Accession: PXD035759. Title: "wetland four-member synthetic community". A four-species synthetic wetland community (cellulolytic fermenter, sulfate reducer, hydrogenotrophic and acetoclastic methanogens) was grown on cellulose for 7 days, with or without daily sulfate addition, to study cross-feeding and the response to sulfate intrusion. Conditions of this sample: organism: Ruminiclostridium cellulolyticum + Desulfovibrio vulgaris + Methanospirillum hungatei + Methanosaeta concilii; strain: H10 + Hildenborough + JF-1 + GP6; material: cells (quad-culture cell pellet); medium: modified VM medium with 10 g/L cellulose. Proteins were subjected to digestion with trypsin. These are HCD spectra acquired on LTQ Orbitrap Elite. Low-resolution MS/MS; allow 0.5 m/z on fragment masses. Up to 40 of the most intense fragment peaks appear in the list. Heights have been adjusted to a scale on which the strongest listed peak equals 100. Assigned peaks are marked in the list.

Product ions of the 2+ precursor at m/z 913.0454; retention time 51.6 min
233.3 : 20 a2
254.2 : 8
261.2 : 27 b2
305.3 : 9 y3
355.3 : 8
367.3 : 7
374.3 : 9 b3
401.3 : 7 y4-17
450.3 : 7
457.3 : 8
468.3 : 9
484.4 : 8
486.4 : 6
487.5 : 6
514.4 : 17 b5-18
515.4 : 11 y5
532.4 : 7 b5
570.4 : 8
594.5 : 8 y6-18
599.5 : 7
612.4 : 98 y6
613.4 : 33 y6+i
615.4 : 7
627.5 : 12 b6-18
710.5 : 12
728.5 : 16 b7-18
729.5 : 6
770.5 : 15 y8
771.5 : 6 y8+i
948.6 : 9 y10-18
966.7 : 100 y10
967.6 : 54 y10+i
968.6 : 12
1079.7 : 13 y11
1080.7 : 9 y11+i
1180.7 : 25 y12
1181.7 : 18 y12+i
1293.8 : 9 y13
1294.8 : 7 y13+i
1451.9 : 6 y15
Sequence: FLLGTITLPVGTPPITGK 99%
Modifications: none
Monoisotopic mass: 1824.0761 Da
Error: +0.1 ppm
Matched intensity: 82%
Protein match: cellulase (Ccel_0286, B8I593)
Residues: 88-105
Observed mass: 1824.076 Da
Residues whose order the peaks leave open: F1-L2, G4-T5, P9-V10, G11-T12, P14-I15, T16-K18